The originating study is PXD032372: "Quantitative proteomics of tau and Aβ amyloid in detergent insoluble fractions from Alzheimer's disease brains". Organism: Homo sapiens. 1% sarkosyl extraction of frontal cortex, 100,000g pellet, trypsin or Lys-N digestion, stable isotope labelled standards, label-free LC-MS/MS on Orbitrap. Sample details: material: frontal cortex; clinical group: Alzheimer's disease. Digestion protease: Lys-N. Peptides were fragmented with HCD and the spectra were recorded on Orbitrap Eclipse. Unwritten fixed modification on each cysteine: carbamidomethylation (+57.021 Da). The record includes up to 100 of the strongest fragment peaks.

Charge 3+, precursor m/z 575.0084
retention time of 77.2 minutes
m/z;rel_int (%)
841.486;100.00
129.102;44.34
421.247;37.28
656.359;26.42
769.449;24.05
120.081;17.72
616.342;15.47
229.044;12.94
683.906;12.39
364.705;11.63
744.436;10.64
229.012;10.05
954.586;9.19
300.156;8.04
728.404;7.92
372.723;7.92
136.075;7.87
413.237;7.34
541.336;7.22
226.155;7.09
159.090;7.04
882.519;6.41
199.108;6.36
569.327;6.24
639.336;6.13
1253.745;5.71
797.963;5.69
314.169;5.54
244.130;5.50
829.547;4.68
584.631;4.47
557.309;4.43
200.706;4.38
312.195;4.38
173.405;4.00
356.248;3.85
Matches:
* KDILADLIPKEQARI, probability 0.99
Calculated monoisotopic mass: 1722.0040 Da
Mass error: -0.3 ppm
Intensity explained: 64%
Bond coverage: 9 of 14
Protein's organism: Homo sapiens
Observed mass: 1722.003 Da
Identified fragments: 616.342 y5 | 744.436 y6 | 372.723 y6++ | 841.486 y7 | 421.247 y7++ | 954.586 y8 | 683.906 y12++ | 797.963 y14++ | 244.130 b2 | 541.336 b5 | 656.359 b6 | 769.449 b7 | 882.519 b8 | 639.336 b6-NH3 | 569.327 p-NH3+++ | 226.155 PK internal | 300.156 LAD internal | 413.237 DILA internal